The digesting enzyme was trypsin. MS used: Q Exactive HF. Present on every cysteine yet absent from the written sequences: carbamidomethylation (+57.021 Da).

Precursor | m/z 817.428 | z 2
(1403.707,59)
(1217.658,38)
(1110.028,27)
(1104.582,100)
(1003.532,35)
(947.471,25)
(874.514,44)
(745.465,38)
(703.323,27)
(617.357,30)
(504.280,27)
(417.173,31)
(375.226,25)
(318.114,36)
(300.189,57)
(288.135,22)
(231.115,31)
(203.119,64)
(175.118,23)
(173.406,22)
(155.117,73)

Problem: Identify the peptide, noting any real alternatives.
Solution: {"VMGEITEEKLETVR": "99%"}

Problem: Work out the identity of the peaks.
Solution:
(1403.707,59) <y(12)>
(1217.658,38) <y(10)>
(1110.028,27) <?>
(1104.582,100) <y(9)>
(1003.532,35) <y(8)>
(947.471,25) <?>
(874.514,44) <?>
(745.465,38) <y(6)>
(703.323,27) <?>
(617.357,30) <y(5)>
(504.280,27) <y(4)>
(417.173,31) <b(4)>
(375.226,25) <y(3)>
(318.114,36) <?>
(300.189,57) <?>
(288.135,22) <b(3)>
(231.115,31) <b(2)>
(203.119,64) <a(2)>
(175.118,23) <y(1)>
(173.406,22) <?>
(155.117,73) <?>

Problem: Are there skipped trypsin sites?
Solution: Missed after K9; count 1.